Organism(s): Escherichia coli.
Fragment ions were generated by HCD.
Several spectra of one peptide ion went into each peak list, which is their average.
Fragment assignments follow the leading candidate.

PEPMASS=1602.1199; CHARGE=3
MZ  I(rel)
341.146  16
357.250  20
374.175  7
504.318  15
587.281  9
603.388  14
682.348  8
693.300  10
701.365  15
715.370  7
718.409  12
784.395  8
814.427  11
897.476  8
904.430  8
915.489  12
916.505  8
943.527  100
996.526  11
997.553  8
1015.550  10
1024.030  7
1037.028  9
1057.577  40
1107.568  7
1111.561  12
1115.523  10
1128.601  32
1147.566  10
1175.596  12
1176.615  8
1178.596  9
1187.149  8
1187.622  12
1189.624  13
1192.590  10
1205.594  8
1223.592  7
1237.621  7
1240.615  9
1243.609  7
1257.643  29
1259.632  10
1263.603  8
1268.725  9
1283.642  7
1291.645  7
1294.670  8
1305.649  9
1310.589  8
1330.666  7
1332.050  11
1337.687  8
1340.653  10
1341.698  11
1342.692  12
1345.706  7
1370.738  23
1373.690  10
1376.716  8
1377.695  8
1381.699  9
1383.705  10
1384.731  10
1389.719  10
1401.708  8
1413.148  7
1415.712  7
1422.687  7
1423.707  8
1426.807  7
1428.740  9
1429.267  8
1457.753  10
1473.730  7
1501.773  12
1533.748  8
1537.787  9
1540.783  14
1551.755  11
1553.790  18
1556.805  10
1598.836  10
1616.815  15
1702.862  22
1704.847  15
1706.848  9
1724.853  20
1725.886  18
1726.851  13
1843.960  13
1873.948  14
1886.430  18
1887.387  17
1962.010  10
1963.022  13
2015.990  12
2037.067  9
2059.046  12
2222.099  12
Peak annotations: 357.250 -> y(3); 504.318 -> y(4); 603.388 -> y(5); 718.409 -> y(6); 943.527 -> y(9); 1057.577 -> y(10); 1128.601 -> y(11); 1257.643 -> y(12); 1370.738 -> y(13); 1501.773 -> y(14); 1616.815 -> y(15); 1873.948 -> y(18); 2059.046 -> y(20); 2222.099 -> y(21); 1111.561 -> y(21)++; 1175.596 -> y(22)++; 1381.699 -> b(13); 1725.886 -> b(16); 1192.590 -> b(22)++; 1373.690 -> b(25)++; 701.365 -> y(6)-NH3; 1240.615 -> y(12)-NH3; 1598.836 -> y(15)-H2O; 1237.621 -> y(24)-H2O++; 715.370 -> b(7)-H2O; 814.427 -> b(8)-H2O; 915.489 -> b(9)-H2O; 916.505 -> b(9)-NH3; 1015.550 -> b(10)-NH3; 682.348 -> b(13)-H2O++; 1024.030 -> b(19)-H2O++; 1283.642 -> b(24)-NH3++; 1457.753 -> b(27)-NH3++; 341.146 -> internal-PGAD; 374.175 -> internal-MLE; 587.281 -> internal-PGADVF
Candidate: LVGQSFTVTVPDHN(+0.98)TQPLETFAAQYGQGLSN(+0.98)MLEANPGADVFLPK 0.90
Molecular formula: C215H327N53O70S
Monoisotopic mass: 4803.3378 Da
Explained intensity: 47%
Protein's organism: Escherichia coli
Residues the ladder does not order: L1-H13, N14-Q16, P17-A22, G26-Q27, G28-S30, P37-A39, L43-K45